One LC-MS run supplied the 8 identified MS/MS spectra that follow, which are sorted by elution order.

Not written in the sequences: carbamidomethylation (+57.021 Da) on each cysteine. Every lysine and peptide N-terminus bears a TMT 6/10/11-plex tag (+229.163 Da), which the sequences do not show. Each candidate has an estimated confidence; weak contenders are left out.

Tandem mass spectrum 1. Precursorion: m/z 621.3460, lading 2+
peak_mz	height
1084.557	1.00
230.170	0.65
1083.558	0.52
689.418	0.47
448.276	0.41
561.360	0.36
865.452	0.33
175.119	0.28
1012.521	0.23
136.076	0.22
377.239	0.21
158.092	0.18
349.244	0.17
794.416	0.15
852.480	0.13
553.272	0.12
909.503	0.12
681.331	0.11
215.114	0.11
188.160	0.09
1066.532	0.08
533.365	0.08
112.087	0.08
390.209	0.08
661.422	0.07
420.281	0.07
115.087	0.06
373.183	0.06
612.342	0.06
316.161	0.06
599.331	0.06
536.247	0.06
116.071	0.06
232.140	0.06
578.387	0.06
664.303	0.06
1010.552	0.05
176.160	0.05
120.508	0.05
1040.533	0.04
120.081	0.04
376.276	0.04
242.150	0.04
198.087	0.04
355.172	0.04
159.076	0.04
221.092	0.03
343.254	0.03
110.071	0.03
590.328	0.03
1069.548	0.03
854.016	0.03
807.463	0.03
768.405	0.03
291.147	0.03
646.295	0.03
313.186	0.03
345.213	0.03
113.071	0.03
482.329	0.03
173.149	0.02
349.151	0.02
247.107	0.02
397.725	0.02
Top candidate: FAIQYGTGR, near certain, 99%
Ions assigned:
ion	m/z
imm. R-NH3	112.087
imm. F	120.081
imm. Y	136.076
y1-NH3	158.092
GT internal	159.076
y1	175.119
y2-NH3	215.114
YG internal	221.092
cleaved tag	230.170
y2	232.140
IQ internal	242.150
AIQ internal	313.186
y3-NH3	316.161
QYG internal	349.151
a1	349.244
y4-NH3	373.183
b1	377.239
y4	390.209
a2	420.281
b2	448.276
a3	533.365
y5-NH3	536.247
y5	553.272
b3	561.360
prec-H2O++	612.342
a4	661.422
y6-NH3	664.303
y6	681.331
b4	689.418
y7	794.416
b5	852.480
y8	865.452
b6	909.503
b7	1010.552

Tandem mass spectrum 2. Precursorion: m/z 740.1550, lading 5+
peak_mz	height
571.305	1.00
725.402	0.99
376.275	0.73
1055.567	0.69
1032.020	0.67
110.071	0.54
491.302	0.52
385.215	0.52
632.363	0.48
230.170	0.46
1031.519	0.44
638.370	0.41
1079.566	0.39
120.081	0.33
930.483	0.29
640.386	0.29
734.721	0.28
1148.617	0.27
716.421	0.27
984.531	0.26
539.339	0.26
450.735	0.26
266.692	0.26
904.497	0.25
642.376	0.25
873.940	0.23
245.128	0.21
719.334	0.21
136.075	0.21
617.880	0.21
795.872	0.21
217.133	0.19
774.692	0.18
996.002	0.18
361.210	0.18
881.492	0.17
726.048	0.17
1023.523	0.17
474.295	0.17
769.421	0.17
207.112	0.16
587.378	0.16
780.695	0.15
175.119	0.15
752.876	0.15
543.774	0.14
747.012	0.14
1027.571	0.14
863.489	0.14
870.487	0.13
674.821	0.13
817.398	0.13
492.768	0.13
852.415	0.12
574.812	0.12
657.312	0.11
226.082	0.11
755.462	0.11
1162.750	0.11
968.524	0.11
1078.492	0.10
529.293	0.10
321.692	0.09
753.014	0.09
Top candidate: MTVAHMWFDNQIHEADTTENQSGVSFDK, near certain, 99%
Ions assigned:
ion	m/z
imm. H	110.071
imm. F	120.081
cleaved tag	230.170
b1	361.210
y1	376.275
b5++	385.215
b6++	450.735
y2	491.302
b7++	543.774
b4	632.363
y3	638.370
b14+++	657.312
b9++	674.821
b16+++	719.334
y4	725.402
b17+++	753.014
b5	769.421
b11++	795.872
b12++	852.415
y6-H2O	863.489
y6	881.492
y7	968.524
b16++	1078.492

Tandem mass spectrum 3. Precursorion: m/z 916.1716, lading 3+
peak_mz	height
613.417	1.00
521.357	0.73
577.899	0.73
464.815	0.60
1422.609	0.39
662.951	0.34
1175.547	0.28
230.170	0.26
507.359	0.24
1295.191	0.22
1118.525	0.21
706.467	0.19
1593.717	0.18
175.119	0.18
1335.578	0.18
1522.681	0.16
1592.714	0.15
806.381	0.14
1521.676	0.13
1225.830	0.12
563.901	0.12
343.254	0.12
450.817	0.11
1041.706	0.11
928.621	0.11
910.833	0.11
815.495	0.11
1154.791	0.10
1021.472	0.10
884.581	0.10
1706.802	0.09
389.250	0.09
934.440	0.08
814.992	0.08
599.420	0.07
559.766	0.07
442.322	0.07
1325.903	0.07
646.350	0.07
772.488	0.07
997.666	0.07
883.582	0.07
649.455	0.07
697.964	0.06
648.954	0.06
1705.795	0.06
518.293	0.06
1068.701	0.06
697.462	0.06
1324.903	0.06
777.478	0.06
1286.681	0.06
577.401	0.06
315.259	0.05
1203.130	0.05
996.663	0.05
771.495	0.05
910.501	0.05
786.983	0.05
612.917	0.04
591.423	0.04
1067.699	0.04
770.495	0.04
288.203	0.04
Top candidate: LVKEIIAVSCGPSQCQETIR, near certain, 99%
Ions assigned:
ion	m/z
y1	175.119
cleaved tag	230.170
y2	288.203
a1	315.259
b1	343.254
y3	389.250
b2	442.322
b4++	464.815
y4	518.293
b5++	521.357
y9++	559.766
b6++	577.899
b7++	613.417
y5	646.350
b8++	662.951
b9-H2O++	697.462
b9-H2O++ isotope	697.964
b9++	706.467
b10-H2O++	777.478
y6	806.381
b11++	814.992
b11++ isotope	815.495
prec-NH3+++	910.501
prec-NH3+++ isotope	910.833
b4	928.621
y7	934.440
y8	1021.472
b5	1041.706
y9	1118.525
b6	1154.791
y10	1175.547
b7	1225.830
b8	1324.903
b8 isotope	1325.903
y11	1335.578
y12	1422.609
y13	1521.676
y13 isotope	1522.681
y14	1592.714
y14 isotope	1593.717
y15	1705.795
y15 isotope	1706.802

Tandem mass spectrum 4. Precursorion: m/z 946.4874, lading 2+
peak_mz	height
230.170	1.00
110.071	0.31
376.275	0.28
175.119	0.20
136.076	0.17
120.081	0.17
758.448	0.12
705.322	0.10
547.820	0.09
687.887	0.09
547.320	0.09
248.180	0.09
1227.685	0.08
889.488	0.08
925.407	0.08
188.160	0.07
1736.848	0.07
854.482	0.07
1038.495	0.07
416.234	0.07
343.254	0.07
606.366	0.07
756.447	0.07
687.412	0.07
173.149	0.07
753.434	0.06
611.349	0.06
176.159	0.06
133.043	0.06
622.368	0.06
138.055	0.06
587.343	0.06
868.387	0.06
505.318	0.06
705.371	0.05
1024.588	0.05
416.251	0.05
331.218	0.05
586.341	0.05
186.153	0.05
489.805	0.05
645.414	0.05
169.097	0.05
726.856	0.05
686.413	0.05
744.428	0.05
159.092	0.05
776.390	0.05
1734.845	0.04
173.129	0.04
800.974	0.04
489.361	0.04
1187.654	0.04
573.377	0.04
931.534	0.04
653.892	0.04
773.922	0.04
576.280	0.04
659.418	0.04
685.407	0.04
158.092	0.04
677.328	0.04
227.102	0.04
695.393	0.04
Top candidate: WCEYGLTFTEK, near certain, 99%
Ions assigned:
ion	m/z
imm. F	120.081
imm. C(cam)	133.043
imm. Y	136.076
imm. W	159.092
cleaved tag	230.170
y1	376.275
b1	416.251
y2	505.318
b2	576.280
y3	606.366
a3	677.328
b3	705.322
y4	753.434
y5	854.482
b4	868.387
b5	925.407
y7	1024.588
b6	1038.495
y8	1187.654

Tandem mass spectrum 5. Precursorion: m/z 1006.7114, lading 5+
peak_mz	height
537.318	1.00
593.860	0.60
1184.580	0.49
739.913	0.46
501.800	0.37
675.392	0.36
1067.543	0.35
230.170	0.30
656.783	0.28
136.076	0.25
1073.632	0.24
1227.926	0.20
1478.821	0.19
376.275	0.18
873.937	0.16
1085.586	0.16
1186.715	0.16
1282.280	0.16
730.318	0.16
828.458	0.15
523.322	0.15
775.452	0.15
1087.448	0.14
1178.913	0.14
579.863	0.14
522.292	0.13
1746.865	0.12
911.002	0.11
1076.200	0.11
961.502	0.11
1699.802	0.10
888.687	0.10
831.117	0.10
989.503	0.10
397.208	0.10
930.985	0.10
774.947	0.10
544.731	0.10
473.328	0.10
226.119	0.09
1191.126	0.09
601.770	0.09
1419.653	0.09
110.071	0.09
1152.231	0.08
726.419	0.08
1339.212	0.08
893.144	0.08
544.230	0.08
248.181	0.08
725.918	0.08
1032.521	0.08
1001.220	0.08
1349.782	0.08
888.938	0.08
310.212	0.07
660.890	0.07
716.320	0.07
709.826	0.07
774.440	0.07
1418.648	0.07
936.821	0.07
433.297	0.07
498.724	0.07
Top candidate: RFEIINAIYEPTEEECEWKPDEEDEVSEELKEK, very likely, 90%
Ions assigned:
ion	m/z
imm. Y	136.076
cleaved tag	230.170
y1	376.275
b6++	501.800
b7++	537.318
b8++	593.860
y7++	660.890
b9++	675.392
b10++	739.913
y9++	774.947
y9++ isotope	775.452
y15+++	831.117
y16+++	893.144
y12++	961.502
y18+++	989.503
b15++	1032.521
y14++	1067.543
b7	1073.632
y22+++	1152.231
y23+++	1184.580
b8	1186.715
y16++	1339.212
b9	1349.782
b10	1478.821

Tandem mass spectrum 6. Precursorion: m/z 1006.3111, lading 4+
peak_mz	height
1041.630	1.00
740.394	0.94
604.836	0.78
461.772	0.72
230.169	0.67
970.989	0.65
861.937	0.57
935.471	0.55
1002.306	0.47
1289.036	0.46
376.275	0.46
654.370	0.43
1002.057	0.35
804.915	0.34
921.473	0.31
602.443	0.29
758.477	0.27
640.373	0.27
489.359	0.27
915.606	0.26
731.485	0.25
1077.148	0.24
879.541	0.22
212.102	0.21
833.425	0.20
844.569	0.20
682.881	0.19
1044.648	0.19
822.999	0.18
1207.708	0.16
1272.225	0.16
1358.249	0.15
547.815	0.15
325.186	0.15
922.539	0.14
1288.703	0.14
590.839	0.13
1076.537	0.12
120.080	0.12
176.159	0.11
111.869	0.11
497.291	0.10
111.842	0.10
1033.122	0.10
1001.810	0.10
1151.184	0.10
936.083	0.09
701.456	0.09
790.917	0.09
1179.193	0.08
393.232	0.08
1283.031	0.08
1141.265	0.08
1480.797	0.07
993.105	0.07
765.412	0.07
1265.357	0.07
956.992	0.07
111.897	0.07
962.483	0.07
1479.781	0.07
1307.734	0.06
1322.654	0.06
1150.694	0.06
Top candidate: YGKDATNVGDEGGFAPNILENKEALELLK, near certain, 99%
Ions assigned:
ion	m/z
imm. F	120.080
PN internal	212.102
cleaved tag	230.169
PNI internal	325.186
y1	376.275
b1	393.232
b4++	461.772
y2	489.359
b5++	497.291
b6++	547.815
y3	602.443
b7++	604.836
b8++	654.370
b9++	682.881
y8++	701.456
y4	731.485
b10++	740.394
y9++	758.477
b11++	804.915
y10++	822.999
b12++	833.425
y5	844.569
b13++	861.937
y11++	879.541
y6	915.606
b4	922.539
b14++	935.471
y12++	936.083
b15-NH3++	962.483
b15++	970.989
y13++	993.105
prec-H2O++++	1001.810
prec-NH3++++	1002.057
prec-NH3++++ isotope	1002.306
y14-NH3++	1033.122
y14++	1041.630
y7	1044.648
b17++	1076.537
y15++	1077.148
y17++	1179.193
y18++	1207.708
y19++	1272.225
b8	1307.734
y21++	1358.249
b10	1479.781
b22-H2O++	1480.797

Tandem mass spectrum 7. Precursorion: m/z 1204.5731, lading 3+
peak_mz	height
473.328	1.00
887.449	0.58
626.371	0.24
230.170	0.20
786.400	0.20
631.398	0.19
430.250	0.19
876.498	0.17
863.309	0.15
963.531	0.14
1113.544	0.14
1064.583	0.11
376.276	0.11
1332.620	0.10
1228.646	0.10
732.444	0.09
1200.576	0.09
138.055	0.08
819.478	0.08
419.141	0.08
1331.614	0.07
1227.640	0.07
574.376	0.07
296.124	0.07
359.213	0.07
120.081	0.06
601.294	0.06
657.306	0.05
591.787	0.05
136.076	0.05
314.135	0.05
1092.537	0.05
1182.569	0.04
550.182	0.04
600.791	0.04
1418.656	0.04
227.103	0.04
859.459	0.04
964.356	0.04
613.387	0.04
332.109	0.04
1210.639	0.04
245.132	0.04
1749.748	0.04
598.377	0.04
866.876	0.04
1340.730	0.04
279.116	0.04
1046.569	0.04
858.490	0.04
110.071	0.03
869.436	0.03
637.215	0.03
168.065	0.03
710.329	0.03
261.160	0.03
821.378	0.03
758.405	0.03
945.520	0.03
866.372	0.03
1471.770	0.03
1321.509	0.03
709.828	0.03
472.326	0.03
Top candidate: EAPVCTPESMSSEDMLFMLYTSGSTGTPK, near certain, 99%
Ions assigned:
ion	m/z
imm. F	120.081
imm. Y	136.076
PE internal	227.103
cleaved tag	230.170
ML internal	245.132
LF internal	261.160
FM internal	279.116
PES-H2O internal	296.124
PES internal	314.135
SED internal	332.109
b1	359.213
y1	376.276
SSED internal	419.141
b2	430.250
y2	473.328
y3	574.376
a4	598.377
y4-H2O	613.387
b4	626.371
y4	631.398
y5	732.444
a5	758.405
b5	786.400
y6	819.478
y7-H2O	858.490
a6	859.459
b6-H2O	869.436
y7	876.498
b6	887.449
y8-H2O	945.520
y8	963.531
y9-H2O	1046.569
y9	1064.583
b8	1113.544
b9-H2O	1182.569
b9	1200.576
y10	1227.640
y10 isotope	1228.646
b10	1331.614
b10 isotope	1332.620
y11	1340.730
b11	1418.656
y12	1471.770
b14	1749.748

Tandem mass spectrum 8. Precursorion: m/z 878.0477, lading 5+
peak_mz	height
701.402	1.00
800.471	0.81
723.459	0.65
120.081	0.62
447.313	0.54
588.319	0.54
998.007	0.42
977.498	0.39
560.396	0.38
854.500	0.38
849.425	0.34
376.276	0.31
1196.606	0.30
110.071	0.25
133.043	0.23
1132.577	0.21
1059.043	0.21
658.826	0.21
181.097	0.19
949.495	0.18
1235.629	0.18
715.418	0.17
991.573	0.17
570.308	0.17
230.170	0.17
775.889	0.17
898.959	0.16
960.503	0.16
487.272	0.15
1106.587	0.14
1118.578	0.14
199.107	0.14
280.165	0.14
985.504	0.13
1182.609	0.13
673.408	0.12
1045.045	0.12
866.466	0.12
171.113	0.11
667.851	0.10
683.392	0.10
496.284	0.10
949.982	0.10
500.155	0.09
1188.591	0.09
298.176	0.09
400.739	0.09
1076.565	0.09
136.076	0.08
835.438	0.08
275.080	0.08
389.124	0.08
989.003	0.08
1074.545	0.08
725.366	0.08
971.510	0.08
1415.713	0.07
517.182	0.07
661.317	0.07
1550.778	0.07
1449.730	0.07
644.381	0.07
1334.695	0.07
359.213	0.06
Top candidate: EGATLVCGGNQVPRPGFFFQPTVFTDVEDHMYIAK, near certain, 99%
Ions assigned:
ion	m/z
imm. H	110.071
imm. F	120.081
imm. C(cam)	133.043
imm. Y	136.076
PT-CO internal	171.113
PT-H2O internal	181.097
PT internal	199.107
cleaved tag	230.170
CGG internal	275.080
PTV-H2O internal	280.165
PTV internal	298.176
b1	359.213
y1	376.276
CGGN internal	389.124
y2	447.313
b3	487.272
y6++	496.284
y3	560.396
b4-H2O	570.308
b4	588.319
PTVFTD internal	661.317
y9++	667.851
a5	673.408
b5-H2O	683.392
b5	701.402
y4	723.459
y10++	725.366
y11++	775.889
b6	800.471
y12++	849.425
y5	854.500
y13++	898.959
b7	960.503
b17++	985.504
y15-H2O++	989.003
y15++	998.007
b18++	1059.043
b9	1074.545
y7	1106.587
b19++	1132.577
b10	1188.591
b20++	1196.606
y8	1235.629
y9	1334.695
b12	1415.713
y10	1449.730
y11	1550.778

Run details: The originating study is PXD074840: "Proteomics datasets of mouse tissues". Taxonomy: Mus musculus. Tissue-resolved proteome and N-glycoproteome atlas of adult male and female C57BL/6N mice across many tissues. Each tissue was analysed as a TMT 11-plex set of five males and five females plus a pooled reference. Sample conditions: strain: C57BL/6N; sex: male and female mixed in TMT set. Digestion protease: trypsin. Mass spectrometer Orbitrap Exploris 240, fragmentation HCD.